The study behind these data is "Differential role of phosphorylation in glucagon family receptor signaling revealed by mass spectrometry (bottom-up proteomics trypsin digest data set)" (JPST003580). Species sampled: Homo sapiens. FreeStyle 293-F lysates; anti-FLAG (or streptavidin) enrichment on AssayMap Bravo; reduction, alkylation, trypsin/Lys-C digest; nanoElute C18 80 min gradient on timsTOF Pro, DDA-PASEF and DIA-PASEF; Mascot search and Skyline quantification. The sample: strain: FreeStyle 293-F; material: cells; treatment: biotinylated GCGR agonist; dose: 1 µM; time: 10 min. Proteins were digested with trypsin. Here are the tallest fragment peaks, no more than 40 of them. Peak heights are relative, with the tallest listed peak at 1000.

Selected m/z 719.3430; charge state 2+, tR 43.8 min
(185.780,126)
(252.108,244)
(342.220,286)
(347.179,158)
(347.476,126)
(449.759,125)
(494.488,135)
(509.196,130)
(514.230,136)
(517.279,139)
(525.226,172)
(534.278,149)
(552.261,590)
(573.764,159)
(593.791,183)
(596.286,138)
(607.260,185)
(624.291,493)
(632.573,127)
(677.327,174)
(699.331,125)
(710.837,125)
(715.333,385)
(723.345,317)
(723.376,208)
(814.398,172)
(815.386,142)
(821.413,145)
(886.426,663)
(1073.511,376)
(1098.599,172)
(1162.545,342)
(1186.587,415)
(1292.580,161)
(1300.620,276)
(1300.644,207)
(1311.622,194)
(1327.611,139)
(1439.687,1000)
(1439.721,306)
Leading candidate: HNLC(+57.02)VVYFEEK
Probability: 99%
Modifications: carbamidomethylation on C4
Chemical formula: C65H96N16O19S
Theoretical neutral mass: 1436.6758 Da
Mass error: -3.1 ppm
Share of listed intensity explained: 49%
Bonds covered: 8 of 10
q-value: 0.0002
Protein match: Protein O-mannosyl-transferase TMTC3 (TMTC3, Q6ZXV5)
Protein positions: 776-786
Taxon: Homo sapiens
Measured neutral mass: 1436.671 Da
Ions assigned:
(185.780,126) unassigned
(252.108,244) b2
(342.220,286) unassigned
(347.179,158) b3-H2O
(347.476,126) unassigned
(449.759,125) unassigned
(494.488,135) unassigned
(509.196,130) unassigned
(514.230,136) unassigned
(517.279,139) unassigned
(525.226,172) b4
(534.278,149) unassigned
(552.261,590) y4
(573.764,159) unassigned
(593.791,183) y9^2
(596.286,138) unassigned
(607.260,185) b5-NH3
(624.291,493) b5
(632.573,127) unassigned
(677.327,174) unassigned
(699.331,125) unassigned
(710.837,125) precursor-NH3^2
(715.333,385) y5
(723.345,317) unassigned
(723.376,208) unassigned
(814.398,172) y6
(815.386,142) unassigned
(821.413,145) unassigned
(886.426,663) b7
(1073.511,376) y8
(1098.599,172) unassigned
(1162.545,342) b9
(1186.587,415) y9
(1292.580,161) unassigned
(1300.620,276) y10
(1300.644,207) unassigned
(1311.622,194) unassigned
(1327.611,139) unassigned
(1439.687,1000) unassigned
(1439.721,306) unassigned